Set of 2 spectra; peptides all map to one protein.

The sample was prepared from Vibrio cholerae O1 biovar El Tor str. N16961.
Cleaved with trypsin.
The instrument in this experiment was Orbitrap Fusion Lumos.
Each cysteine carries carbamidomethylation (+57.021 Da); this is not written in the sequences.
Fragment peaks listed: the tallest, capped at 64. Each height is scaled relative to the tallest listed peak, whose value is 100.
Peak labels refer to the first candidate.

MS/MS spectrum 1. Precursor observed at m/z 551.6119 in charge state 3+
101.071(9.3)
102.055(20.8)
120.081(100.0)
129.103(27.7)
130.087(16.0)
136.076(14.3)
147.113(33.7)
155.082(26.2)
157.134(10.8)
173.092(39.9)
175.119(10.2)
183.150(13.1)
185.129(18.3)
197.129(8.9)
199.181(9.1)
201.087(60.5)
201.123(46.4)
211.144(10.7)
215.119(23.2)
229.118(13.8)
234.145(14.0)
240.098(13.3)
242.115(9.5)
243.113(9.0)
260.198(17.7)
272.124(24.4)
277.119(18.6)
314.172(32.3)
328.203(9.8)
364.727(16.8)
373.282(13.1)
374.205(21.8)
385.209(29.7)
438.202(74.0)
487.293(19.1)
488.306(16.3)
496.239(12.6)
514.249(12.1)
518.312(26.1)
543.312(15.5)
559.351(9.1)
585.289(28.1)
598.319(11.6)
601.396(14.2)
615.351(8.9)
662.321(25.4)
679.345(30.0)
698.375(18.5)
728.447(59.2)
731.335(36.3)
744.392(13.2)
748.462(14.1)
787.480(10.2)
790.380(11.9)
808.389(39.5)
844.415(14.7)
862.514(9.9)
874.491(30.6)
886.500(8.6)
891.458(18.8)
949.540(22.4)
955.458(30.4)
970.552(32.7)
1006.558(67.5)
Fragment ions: y1 +K = 147.11, y2 +S = 234.15, y4 +GM[Oxidation] = 438.20, y6 +QL = 679.35, y7 +E = 808.39, y8 +F = 955.46, b2 +AE = 201.09, b3 +L = 314.17, b4 +A = 385.21, b5 +E = 514.25, b6 +A = 585.29, b7 +L = 698.38, y1-H2O = 129.10, y1-NH3 = 130.09, y4-CH4SO = 374.21, y6-CH4SO = 615.35, y6-NH3 = 662.32, y7-CH4SO = 744.39, y7-H2O = 790.38, y8-CH4SO = 891.46, b5-H2O = 496.24, a2 = 173.09, internal LA-CO = 157.13, internal LA = 185.13, internal AEA = 272.12, internal FE = 277.12, Q immonium = 101.07, E immonium = 102.06, F immonium = 120.08
First choice: AELAEALFEQLGM[Oxidation]SK (almost certain)

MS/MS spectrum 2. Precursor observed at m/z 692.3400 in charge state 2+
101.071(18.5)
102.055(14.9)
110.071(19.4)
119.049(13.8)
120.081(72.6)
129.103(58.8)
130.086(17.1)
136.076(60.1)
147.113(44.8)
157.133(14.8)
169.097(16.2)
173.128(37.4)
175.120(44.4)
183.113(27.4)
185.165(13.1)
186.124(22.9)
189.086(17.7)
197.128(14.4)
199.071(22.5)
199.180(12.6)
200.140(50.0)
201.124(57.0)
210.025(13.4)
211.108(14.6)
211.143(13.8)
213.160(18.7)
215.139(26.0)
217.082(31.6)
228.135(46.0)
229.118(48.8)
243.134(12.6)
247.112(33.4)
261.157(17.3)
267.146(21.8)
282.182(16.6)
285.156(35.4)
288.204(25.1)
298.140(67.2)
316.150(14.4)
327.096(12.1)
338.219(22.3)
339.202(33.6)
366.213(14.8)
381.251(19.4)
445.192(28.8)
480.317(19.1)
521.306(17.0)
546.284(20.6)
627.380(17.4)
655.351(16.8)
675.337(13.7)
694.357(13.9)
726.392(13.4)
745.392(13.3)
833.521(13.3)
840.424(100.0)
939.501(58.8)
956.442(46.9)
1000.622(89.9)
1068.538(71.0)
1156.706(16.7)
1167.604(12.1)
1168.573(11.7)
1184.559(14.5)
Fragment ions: y1 +R = 175.12, y2 +I = 288.20, y4 +EE = 546.28, y6 +FF = 840.42, y7 +V = 939.50, y8 +E = 1068.54, y9 +V = 1167.60, b2 +DT = 217.08, b3 +V = 316.15, b4 +E = 445.19, b2-H2O = 199.07, b3-H2O = 298.14, a2 = 189.09, E immonium = 102.06, F immonium = 120.08
First choice: DTVEVFFEEIR (almost certain)

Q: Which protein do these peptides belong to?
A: Integration host factor subunit alpha (ihfA, Q9KSN4).

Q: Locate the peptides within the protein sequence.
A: AELAEALFEQLGMSK (6-20), DTVEVFFEEIR (25-35).

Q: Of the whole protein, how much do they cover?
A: They cover 27% of the protein, 26 of its 98 residues.